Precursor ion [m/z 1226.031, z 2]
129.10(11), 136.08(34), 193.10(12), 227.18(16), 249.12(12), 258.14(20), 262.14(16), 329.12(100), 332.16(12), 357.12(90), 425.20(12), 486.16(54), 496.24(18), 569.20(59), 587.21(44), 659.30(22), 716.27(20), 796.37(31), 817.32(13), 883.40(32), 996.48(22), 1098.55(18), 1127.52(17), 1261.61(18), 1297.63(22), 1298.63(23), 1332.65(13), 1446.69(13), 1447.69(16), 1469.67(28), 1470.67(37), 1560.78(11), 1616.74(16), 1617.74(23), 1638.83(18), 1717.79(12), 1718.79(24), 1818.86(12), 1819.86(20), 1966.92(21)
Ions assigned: {"262.14": "y2", "425.20": "y3", "496.24": "y4", "659.30": "y5", "796.37": "y6", "883.40": "y7", "996.48": "y8", "1127.52": "y9", "1297.63": "y11", "1469.67": "y13", "1616.74": "y14", "1717.79": "y15", "486.16": "b5", "587.21": "b6", "129.10": "y1-H2O", "569.20": "b6-H2O", "716.27": "b7-H2O", "817.32": "b8-H2O", "249.12": "int(TF)", "136.08": "imm Y", "1298.63": "y11 isotope", "1470.67": "y13 isotope", "1617.74": "y14 isotope", "1718.79": "y15 isotope"}
Best hit: GGGYETFTFGDGLMLSHYAYDK with a sodium ion in place of a proton (+21.982 Da) (unlocalised) - 0.90
Precursor neutral mass: 2450.047 Da

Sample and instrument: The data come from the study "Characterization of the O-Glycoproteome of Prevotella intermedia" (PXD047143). This one is from Prevotella intermedia ATCC 25611 = DSM 20706. Sample details: strain: ATCC 25611. The protein sample was treated with trypsin for digestion. MS used: Orbitrap Fusion Lumos.